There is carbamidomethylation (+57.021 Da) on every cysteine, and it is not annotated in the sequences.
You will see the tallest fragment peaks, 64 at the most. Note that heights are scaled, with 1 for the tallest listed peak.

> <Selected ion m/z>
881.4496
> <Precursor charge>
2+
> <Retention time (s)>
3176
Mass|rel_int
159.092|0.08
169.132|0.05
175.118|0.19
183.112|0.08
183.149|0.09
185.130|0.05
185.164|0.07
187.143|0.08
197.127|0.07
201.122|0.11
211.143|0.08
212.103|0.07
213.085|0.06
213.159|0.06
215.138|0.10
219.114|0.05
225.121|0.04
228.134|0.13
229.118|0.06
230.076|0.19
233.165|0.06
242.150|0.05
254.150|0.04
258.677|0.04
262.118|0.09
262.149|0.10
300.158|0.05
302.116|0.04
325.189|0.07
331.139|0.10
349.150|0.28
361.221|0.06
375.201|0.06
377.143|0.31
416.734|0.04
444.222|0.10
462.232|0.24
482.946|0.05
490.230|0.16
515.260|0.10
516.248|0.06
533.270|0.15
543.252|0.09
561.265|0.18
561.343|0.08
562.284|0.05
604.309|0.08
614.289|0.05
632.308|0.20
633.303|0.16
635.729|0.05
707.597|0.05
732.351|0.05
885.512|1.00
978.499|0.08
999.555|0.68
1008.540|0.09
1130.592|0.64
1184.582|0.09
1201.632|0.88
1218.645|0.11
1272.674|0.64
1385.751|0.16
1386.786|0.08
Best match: N[Deamidated]GGFLAAMNPLNTVVSR, probability 0.98
Elemental formula: C76H124N22O24S | Explained intensity: 76% | Backbone bonds with an ion: 11 of 16 | Observed mass: 1760.885 Da | Residues whose order the peaks leave open: N1-G3, P10-N12, T13-V14
Fragment assignments: 175.118 [y1] | 183.112 [int(TV-18)] | 183.149 [int(PL-28)] | 185.130 [int(LA)] | 201.122 [int(TV)] | 211.143 [int(PL)] | 212.103 [int(NP)] | 228.134 [int(LN)] | 230.076 [b3] | 262.118 [int(GGF)] | 262.149 [y2] | 325.189 [int(NPL)] | 349.150 [a4] | 361.221 [y3] | 375.201 [int(GGFL)] | 377.143 [b4] | 462.232 [a5] | 490.230 [b5] | 533.270 [a6] | 543.252 [b6-18] | 561.265 [b6] | 561.343 [y5] | 604.309 [a7] | 614.289 [b7-18] | 632.308 [b7] | 885.512 [y8] | 999.555 [y9] | 1130.592 [y10] | 1201.632 [y11] | 1272.674 [y12] | 1385.751 [y13]

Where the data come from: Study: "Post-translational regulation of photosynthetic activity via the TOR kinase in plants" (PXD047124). The sample analysed here came from Nicotiana benthamiana. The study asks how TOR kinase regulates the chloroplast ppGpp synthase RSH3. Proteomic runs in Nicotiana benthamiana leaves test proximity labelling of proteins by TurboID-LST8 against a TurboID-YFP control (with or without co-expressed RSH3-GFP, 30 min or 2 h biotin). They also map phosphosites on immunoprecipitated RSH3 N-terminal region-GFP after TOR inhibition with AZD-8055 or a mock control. The sample: material: leaf; treatment: biotin labelling; time: 2 h; extract: streptavidin enrichment of biotinylated proteins. Digested with trypsin. Measured on Q Exactive (HCD).